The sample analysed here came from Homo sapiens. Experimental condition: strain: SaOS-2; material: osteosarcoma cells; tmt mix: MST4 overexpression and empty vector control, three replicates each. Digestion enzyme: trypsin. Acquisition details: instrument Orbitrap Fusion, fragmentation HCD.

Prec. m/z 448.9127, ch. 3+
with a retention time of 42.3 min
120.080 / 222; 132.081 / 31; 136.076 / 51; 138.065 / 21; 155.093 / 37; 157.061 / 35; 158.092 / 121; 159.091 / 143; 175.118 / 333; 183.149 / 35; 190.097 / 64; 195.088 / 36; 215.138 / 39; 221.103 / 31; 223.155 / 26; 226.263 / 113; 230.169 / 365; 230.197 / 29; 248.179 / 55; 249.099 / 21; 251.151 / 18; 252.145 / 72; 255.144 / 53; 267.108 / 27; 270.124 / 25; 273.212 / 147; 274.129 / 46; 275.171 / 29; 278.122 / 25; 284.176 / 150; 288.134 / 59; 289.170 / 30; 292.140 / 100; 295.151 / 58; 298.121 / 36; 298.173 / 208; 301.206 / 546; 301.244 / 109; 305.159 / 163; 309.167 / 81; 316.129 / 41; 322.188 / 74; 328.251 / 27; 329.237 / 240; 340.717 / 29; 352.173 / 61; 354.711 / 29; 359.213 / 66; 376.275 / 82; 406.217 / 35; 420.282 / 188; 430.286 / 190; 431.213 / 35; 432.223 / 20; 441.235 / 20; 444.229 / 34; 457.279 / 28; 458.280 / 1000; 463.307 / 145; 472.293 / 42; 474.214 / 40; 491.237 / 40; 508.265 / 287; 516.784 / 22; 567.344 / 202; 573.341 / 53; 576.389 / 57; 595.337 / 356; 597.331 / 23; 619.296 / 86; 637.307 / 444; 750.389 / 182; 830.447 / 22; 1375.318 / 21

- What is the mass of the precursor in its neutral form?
  The value is 1343.716 Da, the product of (m/z − 1.00728) and 3.

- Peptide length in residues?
  8 amino acid residues.

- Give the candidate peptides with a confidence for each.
  1) [+229.1629]-VEHIEWFR (secure, 99%)

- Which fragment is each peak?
  120.080 F immonium, 158.092 y_1-NH3+, 159.091 W immonium, 175.118 y_1+, 223.155 HI-CO internal, 230.169 whole tag, 249.099 EH-H2O internal, 251.151 HI internal, 267.108 EH internal, 288.134 EW-CO internal, 289.170 b_3-H2O++, 298.173 b_3++, 301.244 a_1+, 305.159 y_2-NH3+, 316.129 EW internal, 322.188 y_2+, 329.237 b_1+, 354.711 b_4++, 430.286 a_2+, 444.229 y_6++, 458.280 b_2+, 491.237 y_3-NH3+, 508.265 y_3+, 567.344 a_3+, 595.337 b_3+, 619.296 y_4-H2O+, 637.307 y_4+, 750.389 y_5+

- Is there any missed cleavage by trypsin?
  Zero missed sites.